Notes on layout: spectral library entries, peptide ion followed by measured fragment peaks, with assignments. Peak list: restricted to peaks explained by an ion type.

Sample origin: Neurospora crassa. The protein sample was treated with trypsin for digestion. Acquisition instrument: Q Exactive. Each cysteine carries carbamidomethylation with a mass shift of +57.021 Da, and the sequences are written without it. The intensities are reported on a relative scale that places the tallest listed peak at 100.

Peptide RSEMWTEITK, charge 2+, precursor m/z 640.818
[102.055,17] (Imm-E)
[104.053,6] (Imm-M)
[129.102,50] (y1-H2O)
[130.086,29] (y1-NH3)
[147.113,41] (y1)
[159.092,7] (Imm-W)
[197.128,8] (IT-H2O internal)
[215.138,9] (IT internal)
[230.150,17] (y2-H2O)
[248.160,44] (y2)
[361.245,9] (y3)
[373.182,8] (b3)
[504.223,10] (b4)
[690.301,14] (b5)
[773.334,15] (b6-H2O)
[791.348,19] (b6)
[892.395,29] (a7)
[903.367,11] (b7-NH3)
[920.392,100] (b7)
[1005.480,14] (a8)
[1033.475,18] (b8)
Match probability: 99%